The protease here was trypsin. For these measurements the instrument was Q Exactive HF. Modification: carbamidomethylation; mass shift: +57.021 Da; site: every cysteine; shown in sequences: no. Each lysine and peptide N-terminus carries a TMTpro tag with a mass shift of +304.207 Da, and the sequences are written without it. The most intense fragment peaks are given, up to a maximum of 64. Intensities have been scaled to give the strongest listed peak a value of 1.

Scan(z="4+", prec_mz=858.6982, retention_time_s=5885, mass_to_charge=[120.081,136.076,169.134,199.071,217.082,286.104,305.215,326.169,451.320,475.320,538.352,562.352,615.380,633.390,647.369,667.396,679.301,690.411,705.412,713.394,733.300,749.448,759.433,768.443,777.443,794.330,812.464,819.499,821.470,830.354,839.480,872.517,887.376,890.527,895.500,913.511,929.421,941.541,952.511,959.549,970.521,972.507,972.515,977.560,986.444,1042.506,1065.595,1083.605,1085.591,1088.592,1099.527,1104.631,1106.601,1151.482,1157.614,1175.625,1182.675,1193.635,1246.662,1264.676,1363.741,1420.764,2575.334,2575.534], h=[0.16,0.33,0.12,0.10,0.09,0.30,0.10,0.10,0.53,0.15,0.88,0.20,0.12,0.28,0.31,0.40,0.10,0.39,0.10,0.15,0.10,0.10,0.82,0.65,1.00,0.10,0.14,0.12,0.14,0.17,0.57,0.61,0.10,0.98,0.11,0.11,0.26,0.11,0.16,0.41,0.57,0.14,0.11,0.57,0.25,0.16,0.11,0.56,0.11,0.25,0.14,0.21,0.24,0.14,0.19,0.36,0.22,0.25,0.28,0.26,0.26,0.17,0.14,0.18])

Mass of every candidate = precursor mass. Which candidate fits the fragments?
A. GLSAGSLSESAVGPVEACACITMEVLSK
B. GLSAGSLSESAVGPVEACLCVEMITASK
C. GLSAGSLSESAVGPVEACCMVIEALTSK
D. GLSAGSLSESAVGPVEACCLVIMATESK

(D)

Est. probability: 0.99
Fragment ions:
ion	m/z
y1	451.320
y2	538.352
y3	667.396
y4	768.443
y5	839.480
y6	970.521
y7	1083.605
y8	1182.675
b2	475.320
b3	562.352
b4	633.390
b5	690.411
b6	777.443
b7	890.527
b8	977.560
b9	1106.601
b10	1193.635
b11	1264.676
b12	1363.741
b13	1420.764
y5-H2O	821.470
y6-H2O	952.511
y7-H2O	1065.595
b4-H2O	615.380
b6-H2O	759.433
b7-H2O	872.517
b8-H2O	959.549
b9-H2O	1088.592
b10-H2O	1175.625
b11-H2O	1246.662
a6	749.448
int. SE-H2O	199.071
int. SE	217.082
int. PVE	326.169
whole tag	305.215